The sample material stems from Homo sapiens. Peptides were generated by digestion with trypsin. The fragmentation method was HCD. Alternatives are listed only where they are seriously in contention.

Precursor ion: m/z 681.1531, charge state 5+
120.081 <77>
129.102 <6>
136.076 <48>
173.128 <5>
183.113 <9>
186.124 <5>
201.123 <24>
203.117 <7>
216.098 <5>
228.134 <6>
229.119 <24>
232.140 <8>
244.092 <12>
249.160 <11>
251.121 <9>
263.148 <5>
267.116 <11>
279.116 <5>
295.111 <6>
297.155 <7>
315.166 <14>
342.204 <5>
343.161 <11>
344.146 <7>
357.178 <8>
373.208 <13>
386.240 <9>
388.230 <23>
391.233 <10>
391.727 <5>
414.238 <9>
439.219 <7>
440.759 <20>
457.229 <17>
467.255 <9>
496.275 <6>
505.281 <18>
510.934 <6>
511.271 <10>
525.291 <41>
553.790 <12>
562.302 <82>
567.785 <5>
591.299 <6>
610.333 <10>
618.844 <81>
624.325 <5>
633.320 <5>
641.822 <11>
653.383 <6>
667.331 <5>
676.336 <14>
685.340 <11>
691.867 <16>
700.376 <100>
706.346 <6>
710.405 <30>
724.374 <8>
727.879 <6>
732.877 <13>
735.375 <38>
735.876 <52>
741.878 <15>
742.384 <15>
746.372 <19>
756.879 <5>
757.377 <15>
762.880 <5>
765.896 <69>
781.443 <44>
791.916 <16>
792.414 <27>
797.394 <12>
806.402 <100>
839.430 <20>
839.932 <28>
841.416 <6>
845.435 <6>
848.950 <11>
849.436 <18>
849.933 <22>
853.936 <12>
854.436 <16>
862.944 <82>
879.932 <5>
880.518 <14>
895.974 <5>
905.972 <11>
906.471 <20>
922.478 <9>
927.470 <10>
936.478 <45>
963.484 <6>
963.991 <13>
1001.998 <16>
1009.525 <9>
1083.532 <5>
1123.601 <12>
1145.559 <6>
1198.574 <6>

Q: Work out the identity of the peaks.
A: 232.140 = y2 +GR | 388.230 = y4 +GV | 525.291 = y5 +H | 263.148 = y5 2+ | 653.383 = y6 +K | 710.405 = y7 +G | 781.443 = y8 +A | 880.518 = y9 +V | 440.759 = y9 2+ | 505.281 = y10 2+ +E | 1123.601 = y11 +N | 562.302 = y11 2+ | 618.844 = y12 2+ +L | 700.376 = y13 2+ +Y | 467.255 = y13 3+ | 765.896 = y14 2+ +M | 510.934 = y14 3+ | 839.430 = y15 2+ +F | 895.974 = y16 2+ +L | 201.123 = b2 +VT | 315.166 = b3 +N | 414.238 = b4 +V | 591.299 = b11 2+ | 641.822 = b12 2+ +T | 685.340 = b13 2+ +S | 457.229 = b13 3+ | 741.878 = b14 2+ +L | 806.402 = b15 2+ +E | 862.944 = b16 2+ +L | 936.478 = b17 2+ +F | 1001.998 = b18 2+ +M | 1083.532 = b19 2+ +Y | 841.416 = b22 3+ +LNE | 496.275 = y10-H2O 2+ | 553.790 = y11-NH3 2+ | 610.333 = y12-NH3 2+ | 691.867 = y13-NH3 2+ | 757.377 = y14-NH3 2+ | 183.113 = b2-H2O | 297.155 = b3-H2O | 676.336 = b13-H2O 2+ | 732.877 = b14-H2O 2+ | 797.394 = b15-H2O 2+ | 853.936 = b16-H2O 2+ | 854.436 = b16-NH3 2+ | 927.470 = b17-H2O 2+ | 173.128 = a2 | 386.240 = a4 | 186.124 = internal GK | 216.098 = internal TN | 228.134 = internal LN | 229.119 = internal EV | 244.092 = internal NE | 251.121 = internal FM-CO | 267.116 = internal MY-CO | 279.116 = internal FM | 295.111 = internal MY | 343.161 = internal NEV | 357.178 = internal LNE | 120.081 = immonium F | 136.076 = immonium Y | 511.271 = y14 3+ iso1 | 742.384 = b14 2+ iso1 | 839.932 = y15 2+ iso1

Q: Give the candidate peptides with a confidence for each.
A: VTNVKDGTTHQTSLELFMYLNEVAGKHGVGR 0.99

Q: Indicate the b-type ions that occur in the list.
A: b2, b3, b4, b11, b12, b13, b14, b15, b16, b17, b18, b19 and b22.

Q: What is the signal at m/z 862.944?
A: mz=862.944; ion=b16 2+; description=the first 16 residues (VTNVKDGTTHQTSLEL), charge 2+